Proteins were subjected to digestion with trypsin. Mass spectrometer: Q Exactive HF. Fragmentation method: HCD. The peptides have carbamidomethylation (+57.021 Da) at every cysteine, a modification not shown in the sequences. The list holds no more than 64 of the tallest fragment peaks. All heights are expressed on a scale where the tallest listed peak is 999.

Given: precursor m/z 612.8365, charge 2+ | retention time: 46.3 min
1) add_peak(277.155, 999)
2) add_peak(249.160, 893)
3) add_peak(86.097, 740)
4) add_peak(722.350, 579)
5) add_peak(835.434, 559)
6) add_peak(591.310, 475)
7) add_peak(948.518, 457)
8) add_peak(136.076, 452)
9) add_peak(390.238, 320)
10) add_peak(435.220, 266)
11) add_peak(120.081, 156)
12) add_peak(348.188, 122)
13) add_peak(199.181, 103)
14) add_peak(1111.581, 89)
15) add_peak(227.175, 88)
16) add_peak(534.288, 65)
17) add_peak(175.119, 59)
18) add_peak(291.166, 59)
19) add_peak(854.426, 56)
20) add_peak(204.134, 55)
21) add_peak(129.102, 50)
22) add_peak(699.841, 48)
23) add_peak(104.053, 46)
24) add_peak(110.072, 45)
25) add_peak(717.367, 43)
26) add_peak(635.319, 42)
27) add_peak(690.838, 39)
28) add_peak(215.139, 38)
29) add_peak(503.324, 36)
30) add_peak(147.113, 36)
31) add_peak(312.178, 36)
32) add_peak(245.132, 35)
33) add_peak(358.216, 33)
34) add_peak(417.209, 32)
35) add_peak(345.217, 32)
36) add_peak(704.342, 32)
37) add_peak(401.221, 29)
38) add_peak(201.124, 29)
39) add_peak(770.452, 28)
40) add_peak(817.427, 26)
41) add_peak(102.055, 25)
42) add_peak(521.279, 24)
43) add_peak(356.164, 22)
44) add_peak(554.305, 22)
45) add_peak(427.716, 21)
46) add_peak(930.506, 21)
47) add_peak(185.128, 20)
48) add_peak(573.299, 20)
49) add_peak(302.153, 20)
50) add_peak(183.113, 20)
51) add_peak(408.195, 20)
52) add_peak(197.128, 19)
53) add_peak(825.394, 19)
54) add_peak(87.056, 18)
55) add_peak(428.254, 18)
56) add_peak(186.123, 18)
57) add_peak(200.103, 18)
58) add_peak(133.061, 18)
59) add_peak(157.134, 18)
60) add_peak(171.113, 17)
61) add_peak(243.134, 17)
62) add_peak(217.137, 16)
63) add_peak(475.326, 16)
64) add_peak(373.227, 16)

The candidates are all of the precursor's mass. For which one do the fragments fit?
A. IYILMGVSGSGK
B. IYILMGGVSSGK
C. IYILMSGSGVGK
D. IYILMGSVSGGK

A
Ion matches (b and y): 14 for A, 12 for B, 10 for C and 12 for D.

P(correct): 0.99
Peaks accounted for: 86.10 imm L/I; 104.05 imm M; 129.10 y1-H2O; 136.08 imm Y; 147.11 y1; 186.12 y2-H2O; 199.18 internal IL-CO; 204.13 y2; 217.14 internal LM-CO; 227.18 internal IL; 245.13 internal LM; 249.16 a2; 277.16 b2; 291.17 y3; 302.15 internal LMG; 348.19 y4; 358.22 internal ILM; 390.24 b3; 401.22 internal LMGV; 417.21 y5-H2O; 435.22 y5; 475.33 a4; 503.32 b4; 521.28 internal YILM; 534.29 y6; 573.30 y7-H2O; 591.31 y7; 704.34 y8-H2O; 722.35 y8; 817.43 y9-H2O; 835.43 y9; 930.51 y10-H2O; 948.52 y10; 1111.58 y11